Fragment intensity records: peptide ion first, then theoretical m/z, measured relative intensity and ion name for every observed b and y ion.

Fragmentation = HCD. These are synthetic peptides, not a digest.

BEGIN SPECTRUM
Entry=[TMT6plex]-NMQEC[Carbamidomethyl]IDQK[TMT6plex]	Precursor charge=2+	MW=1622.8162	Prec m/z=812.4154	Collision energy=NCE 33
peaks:
peak 504.334 100.0 = y(2),
peak 1120.496 45.0 = b(7),
peak 344.213 31.0 = b(1),
peak 376.276 24.0 = y(1),
peak 475.254 20.0 = b(2),
peak 619.361 20.0 = y(3),
peak 603.312 19.0 = b(3),
peak 892.476 11.0 = y(5),
peak 1021.519 11.0 = y(6),
peak 1005.469 10.0 = b(6),
peak 1280.618 7.0 = y(8),
peak 1149.577 6.0 = y(7),
peak 1248.555 6.0 = b(8)
END SPECTRUM

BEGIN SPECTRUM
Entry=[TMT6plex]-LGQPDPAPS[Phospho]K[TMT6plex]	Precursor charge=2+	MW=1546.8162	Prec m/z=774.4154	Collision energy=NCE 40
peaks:
peak 528.334 100.0 = b(3),
peak 740.414 96.0 = b(5),
peak 400.276 57.0 = b(2),
peak 343.254 48.0 = b(1),
peak 376.276 43.0 = y(1),
peak 908.504 12.0 = b(7),
peak 625.387 6.0 = b(4),
peak 808.417 3.0 = y(5),
peak 837.467 3.0 = b(6)
END SPECTRUM

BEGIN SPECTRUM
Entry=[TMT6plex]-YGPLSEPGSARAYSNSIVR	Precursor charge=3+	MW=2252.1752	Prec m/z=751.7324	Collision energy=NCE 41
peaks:
peak 175.119 100.0 = y(1),
peak 689.365 92.0 = y(13)^2,
peak 450.255 59.0 = b(2),
peak 876.466 44.0 = b(6),
peak 393.234 39.0 = b(1),
peak 747.424 31.0 = b(5),
peak 660.392 29.0 = b(4),
peak 909.479 28.0 = y(8),
peak 930.982 22.0 = y(18)^2,
peak 933.963 21.0 = b(16)^2,
peak 838.442 16.0 = y(7),
peak 675.378 13.0 = y(6),
peak 890.447 12.0 = b(15)^2,
peak 274.187 11.0 = y(2),
peak 902.471 11.0 = y(17)^2,
peak 474.303 10.0 = y(4),
peak 588.346 9.0 = y(5),
peak 797.403 8.0 = y(15)^2,
peak 568.812 5.0 = y(10)^2,
peak 1040.039 5.0 = b(18)^2,
peak 387.271 4.0 = y(3)
END SPECTRUM

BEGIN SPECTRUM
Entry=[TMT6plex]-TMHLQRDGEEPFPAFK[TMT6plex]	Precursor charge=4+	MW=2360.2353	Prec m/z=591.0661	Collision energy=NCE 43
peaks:
peak 523.344 100.0 = y(2),
peak 594.381 67.0 = y(3),
peak 376.276 66.0 = y(1),
peak 691.434 57.0 = y(4),
peak 713.851 56.0 = b(10)^2,
peak 649.330 51.0 = b(9)^2,
peak 462.258 33.0 = b(2),
peak 346.221 23.0 = y(4)^2,
peak 599.317 23.0 = b(3),
peak 331.218 20.0 = b(1),
peak 300.162 19.0 = b(3)^2,
peak 762.377 18.0 = b(11)^2,
peak 556.298 17.0 = b(7)^2,
peak 476.236 16.0 = b(10)^3,
peak 508.587 15.0 = b(11)^3,
peak 433.222 12.0 = b(9)^3,
peak 584.808 7.0 = b(8)^2,
peak 712.401 7.0 = b(4),
peak 420.734 6.0 = b(5)^2,
peak 498.784 5.0 = b(6)^2,
peak 835.912 5.0 = b(12)^2,
peak 356.704 3.0 = b(4)^2,
peak 262.176 2.0 = y(2)^2,
peak 371.201 2.0 = b(7)^3,
peak 840.460 2.0 = b(5),
peak 390.208 1.0 = b(8)^3,
peak 683.348 1.0 = y(10)^2,
peak 838.502 1.0 = y(5)
END SPECTRUM

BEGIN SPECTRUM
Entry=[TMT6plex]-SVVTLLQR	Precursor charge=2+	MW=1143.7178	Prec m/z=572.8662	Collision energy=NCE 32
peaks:
peak 729.471 100.0 = b(5),
peak 175.119 66.2 = y(1),
peak 842.555 54.1 = b(6),
peak 616.387 47.3 = b(4),
peak 515.339 28.4 = b(3),
peak 416.262 25.7 = y(3),
peak 970.613 25.7 = b(7),
peak 317.202 23.0 = b(1),
peak 828.530 23.0 = y(7),
peak 630.393 16.2 = y(5),
peak 303.178 5.4 = y(2),
peak 529.346 5.4 = y(4)
END SPECTRUM

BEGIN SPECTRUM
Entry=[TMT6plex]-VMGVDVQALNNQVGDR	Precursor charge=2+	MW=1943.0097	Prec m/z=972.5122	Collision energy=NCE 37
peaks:
peak 329.239 100.0 = b(1),
peak 731.396 99.0 = b(5),
peak 175.119 81.0 = y(1),
peak 1213.628 47.0 = y(11),
peak 517.301 46.0 = b(3),
peak 460.279 42.0 = b(2),
peak 830.464 25.0 = b(6),
peak 616.369 24.0 = b(4),
peak 1029.560 23.0 = b(8),
peak 1615.786 22.0 = y(15),
peak 1484.745 17.0 = y(14),
peak 986.501 15.0 = y(9),
peak 1328.655 15.0 = y(12),
peak 347.167 14.0 = y(3),
peak 446.236 12.0 = y(4),
peak 1114.560 12.0 = y(10),
peak 688.337 10.0 = y(6),
peak 802.380 10.0 = y(7),
peak 915.464 10.0 = y(8),
peak 574.294 9.0 = y(5),
peak 1142.644 8.0 = b(9),
peak 1769.905 5.0 = b(15),
peak 1256.687 4.0 = b(10),
peak 1427.724 4.0 = y(13),
peak 290.146 3.0 = y(2),
peak 1370.730 2.0 = b(11),
peak 1498.789 1.0 = b(12)
END SPECTRUM

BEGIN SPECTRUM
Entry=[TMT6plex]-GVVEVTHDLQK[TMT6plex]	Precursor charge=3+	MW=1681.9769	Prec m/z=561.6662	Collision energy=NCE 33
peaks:
peak 533.790 100.0 = b(8)^2,
peak 732.445 61.0 = y(4),
peak 617.418 48.0 = y(3),
peak 504.334 45.0 = y(2),
peak 435.256 43.0 = y(5)^2,
peak 614.371 41.0 = b(4),
peak 814.487 41.0 = b(6),
peak 376.276 30.0 = y(1),
peak 713.440 30.0 = b(5),
peak 590.332 21.0 = b(9)^2,
peak 476.277 15.0 = b(7)^2,
peak 485.780 14.0 = y(6)^2,
peak 869.504 12.0 = y(5),
peak 485.328 9.0 = b(3),
peak 654.361 9.0 = b(10)^2,
peak 386.260 6.0 = b(2),
peak 535.314 6.0 = y(7)^2,
peak 970.552 4.0 = y(6),
peak 649.369 2.0 = y(9)^2,
peak 1066.573 2.0 = b(8),
peak 287.192 1.0 = b(1),
peak 1069.620 1.0 = y(7)
END SPECTRUM

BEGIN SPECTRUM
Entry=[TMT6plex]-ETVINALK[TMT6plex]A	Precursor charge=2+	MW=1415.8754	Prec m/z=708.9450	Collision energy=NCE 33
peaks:
peak 664.421 100.0 = b(8)^2,
peak 359.213 46.0 = b(1),
peak 559.329 44.0 = b(3),
peak 745.477 44.0 = y(5),
peak 672.413 38.0 = b(4),
peak 447.313 33.0 = y(2),
peak 460.260 32.0 = b(2),
peak 858.561 30.0 = y(6),
peak 631.434 19.0 = y(4),
peak 1058.677 19.0 = y(8),
peak 786.456 18.0 = b(5),
peak 560.397 17.0 = y(3),
peak 857.493 17.0 = b(6),
peak 970.577 14.0 = b(7),
peak 957.629 10.0 = y(7)
END SPECTRUM

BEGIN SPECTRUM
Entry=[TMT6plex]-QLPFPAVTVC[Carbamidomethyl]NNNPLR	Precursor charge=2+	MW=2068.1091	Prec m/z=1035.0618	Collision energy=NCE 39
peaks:
peak 358.229 100.0 = b(1),
peak 471.313 43.0 = b(2),
peak 1598.811 11.0 = y(14),
peak 715.434 10.0 = b(4),
peak 1354.690 10.0 = y(12),
peak 385.256 6.0 = y(3),
peak 175.119 5.0 = y(1),
peak 568.366 4.0 = b(3),
peak 1087.531 4.0 = y(9),
peak 499.299 3.0 = y(4),
peak 613.342 3.0 = y(5),
peak 887.415 3.0 = y(7),
peak 727.385 2.0 = y(6),
peak 883.524 2.0 = b(6),
peak 982.592 2.0 = b(7),
peak 986.484 2.0 = y(8),
peak 1186.600 2.0 = y(10),
peak 1257.637 2.0 = y(11),
peak 1501.758 2.0 = y(13),
peak 677.848 1.0 = y(12)^2
END SPECTRUM

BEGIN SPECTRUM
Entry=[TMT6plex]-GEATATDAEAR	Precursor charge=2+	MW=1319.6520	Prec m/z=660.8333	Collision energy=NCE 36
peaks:
peak 446.236 100.0 = y(4),
peak 246.156 78.0 = y(2),
peak 875.431 72.0 = b(7),
peak 175.119 50.0 = y(1),
peak 1075.510 45.0 = b(9),
peak 946.468 24.0 = b(8),
peak 416.234 15.0 = b(2),
peak 588.319 12.0 = b(4),
peak 834.395 11.0 = y(8),
peak 659.356 10.0 = b(5),
peak 905.432 10.0 = y(9),
peak 760.404 9.0 = b(6),
peak 487.271 7.0 = b(3)
END SPECTRUM

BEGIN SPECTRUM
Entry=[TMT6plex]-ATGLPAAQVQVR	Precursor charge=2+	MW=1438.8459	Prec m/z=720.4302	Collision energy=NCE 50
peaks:
peak 572.361 100.0 = b(4),
peak 459.276 74.0 = b(3),
peak 175.119 46.0 = y(1),
peak 301.207 40.0 = b(1),
peak 402.255 34.0 = b(2),
peak 740.450 28.0 = b(6),
peak 868.500 14.0 = y(8),
peak 811.488 13.0 = b(7),
peak 274.187 8.0 = y(2),
peak 501.314 6.0 = y(4),
peak 669.413 6.0 = b(5),
peak 939.546 6.0 = b(8),
peak 1038.615 5.0 = b(9),
peak 700.410 4.0 = y(6),
peak 629.373 3.0 = y(5),
peak 771.447 3.0 = y(7),
peak 1139.653 3.0 = y(11),
peak 981.584 2.0 = y(9)
END SPECTRUM

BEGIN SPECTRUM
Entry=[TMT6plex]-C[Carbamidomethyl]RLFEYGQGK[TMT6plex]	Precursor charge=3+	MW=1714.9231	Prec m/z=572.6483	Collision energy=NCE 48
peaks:
peak 529.279 100.0 = y(7)^2,
peak 433.297 76.0 = y(2),
peak 273.655 56.0 = b(2)^2,
peak 376.276 45.0 = y(1),
peak 390.201 38.0 = b(1),
peak 618.377 26.0 = y(4),
peak 468.252 20.0 = b(5)^2,
peak 546.302 10.0 = b(2),
peak 781.441 10.0 = y(5),
peak 330.197 9.0 = b(3)^2,
peak 403.731 9.0 = b(4)^2,
peak 561.356 9.0 = y(3),
peak 935.497 6.0 = b(5),
peak 217.152 5.0 = y(2)^2,
peak 578.295 3.0 = b(7)^2,
peak 806.454 3.0 = b(4),
peak 910.483 3.0 = y(6),
peak 1155.582 3.0 = b(7),
peak 188.642 2.0 = y(1)^2,
peak 549.784 2.0 = b(6)^2,
peak 1057.552 2.0 = y(7),
peak 1098.560 2.0 = b(6)
END SPECTRUM

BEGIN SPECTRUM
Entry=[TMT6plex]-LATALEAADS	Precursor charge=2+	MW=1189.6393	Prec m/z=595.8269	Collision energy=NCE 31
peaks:
peak 586.376 100.0 = b(4),
peak 699.460 86.0 = b(5),
peak 828.503 80.0 = b(6),
peak 899.540 35.0 = b(7),
peak 221.077 22.0 = y(2),
peak 970.577 18.0 = b(8),
peak 515.339 12.0 = b(3),
peak 106.050 6.0 = y(1),
peak 414.291 5.0 = b(2),
peak 292.114 4.0 = y(3),
peak 343.254 4.0 = b(1),
peak 363.151 3.0 = y(4),
peak 1085.604 1.0 = b(9)
END SPECTRUM